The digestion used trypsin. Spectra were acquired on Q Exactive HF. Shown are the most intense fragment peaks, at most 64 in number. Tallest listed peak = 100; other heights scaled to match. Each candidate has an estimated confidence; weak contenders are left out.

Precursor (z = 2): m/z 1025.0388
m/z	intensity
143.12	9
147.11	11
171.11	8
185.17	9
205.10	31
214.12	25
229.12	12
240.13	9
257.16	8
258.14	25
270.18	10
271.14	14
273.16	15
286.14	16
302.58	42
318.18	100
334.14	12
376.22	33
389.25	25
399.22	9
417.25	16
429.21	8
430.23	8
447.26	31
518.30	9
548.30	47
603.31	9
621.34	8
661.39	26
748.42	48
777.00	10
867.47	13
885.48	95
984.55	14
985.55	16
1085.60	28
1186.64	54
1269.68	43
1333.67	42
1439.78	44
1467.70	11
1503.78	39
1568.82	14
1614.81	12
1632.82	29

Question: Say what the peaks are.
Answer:
y1 +K	147.11
y3 +TQ	376.22
y4 +A	447.26
y5 +T	548.30
y6 +I	661.39
y7 +S	748.42
y8 +H	885.48
y9 +V	984.55
y10 +T	1085.60
y11 +T	1186.64
y12 +M(ox)	1333.67
y14 +GL	1503.78
y15 +E	1632.82
b2 +FG	205.10
b3 +I	318.18
b4 +V	417.25
b6 +EG	603.31
y2-H2O	257.16
y2-NH3	258.14
y4-NH3	430.23
y8-H2O	867.47
y12-CH4SO	1269.68
y14-CH4SO	1439.78
y15-CH4SO	1568.82
y15-H2O	1614.81
a4	389.25
int. GI-CO	143.12
int. GI	171.11
int. VE	229.12
int. GIV	270.18
int. VEG	286.14
int. GIVE	399.22
y9 M+1	985.55

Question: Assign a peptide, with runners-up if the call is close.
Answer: FGIVEGLM(ox)TTVHSITATQK (near certain, 99%)

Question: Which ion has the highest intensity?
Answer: That peak, m/z 318.18, is b3: the first 3 residues (FGI), charge 1+.

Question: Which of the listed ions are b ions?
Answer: b2, b3, b4 and b6.

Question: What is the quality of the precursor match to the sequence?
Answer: Expected m/z 1025.0379; deviation +0.9 ppm.